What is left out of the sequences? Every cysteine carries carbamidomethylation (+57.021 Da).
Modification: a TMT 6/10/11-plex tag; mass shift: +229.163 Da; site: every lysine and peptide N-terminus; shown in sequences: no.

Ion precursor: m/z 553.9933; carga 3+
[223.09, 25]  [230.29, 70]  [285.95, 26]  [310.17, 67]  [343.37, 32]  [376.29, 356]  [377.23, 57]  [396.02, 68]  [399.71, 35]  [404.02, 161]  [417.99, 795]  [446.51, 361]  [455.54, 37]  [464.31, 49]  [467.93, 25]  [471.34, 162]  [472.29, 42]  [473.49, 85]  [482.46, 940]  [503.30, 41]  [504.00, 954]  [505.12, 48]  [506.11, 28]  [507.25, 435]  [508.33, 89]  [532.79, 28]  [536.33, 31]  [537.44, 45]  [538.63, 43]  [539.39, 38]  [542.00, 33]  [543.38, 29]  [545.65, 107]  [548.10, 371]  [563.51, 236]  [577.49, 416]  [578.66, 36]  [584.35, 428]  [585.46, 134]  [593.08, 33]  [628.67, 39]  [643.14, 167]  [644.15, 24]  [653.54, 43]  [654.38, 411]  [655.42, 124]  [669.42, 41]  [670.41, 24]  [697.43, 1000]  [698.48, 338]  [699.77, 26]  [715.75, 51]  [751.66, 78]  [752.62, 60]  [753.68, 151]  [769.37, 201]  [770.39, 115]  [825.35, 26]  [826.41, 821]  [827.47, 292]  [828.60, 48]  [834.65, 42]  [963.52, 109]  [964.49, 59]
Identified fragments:
y1: 376.29
y2: 507.25
y3: 654.38
y4: 769.37
y5: 826.41
y6: 963.52
y6++: 482.46
b1: 343.37
b2: 471.34
b3: 584.35
b4: 697.43
b5: 834.65
b5++: 417.99
b6++: 446.51
b7++: 504.00
b8++: 577.49
b9++: 643.14
a4: 669.42
prec-H2O+++: 548.10
y1 iso1: 377.23
b2 iso1: 472.29
y2 iso1: 508.33
b3 iso1: 585.46
y3 iso1: 655.42
b4 iso1: 698.48
y4 iso1: 770.39
y5 iso1: 827.47
y6 iso1: 964.49
Candidate: LQIIHGDFMK
Certainty: near certain, 99%
Could also be: none close
Formula: C71[13C]8H128N16[15N]2O18S
Bonds covered: 9 of 9
From protein: rRNA adenine N(6)-methyltransferase (PAPYR_1682, A0ABQ8UT21)
Observed mass: 1658.958 Da
Order not fixed by the main ion series: none

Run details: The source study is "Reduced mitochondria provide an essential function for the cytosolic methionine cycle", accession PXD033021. The specimen is from Paratrimastix pyriformis. The study maps the subcellular proteome of the free-living anaerobic flagellate Paratrimastix pyriformis, which has reduced mitochondria, using LOPIT. Differential centrifugation fractions were TMT-labelled, pooled into one multiplex and split into high-pH reversed-phase fractions, to assign proteins to organelles including those of one-carbon folate metabolism. Conditions of this sample: material: cells; tmt channels: differential centrifugation subcellular fractions (LOPIT). Digested with trypsin. Instrument used: Orbitrap Fusion. Fragmentation used: CID. Fragment tolerance: 0.5 m/z.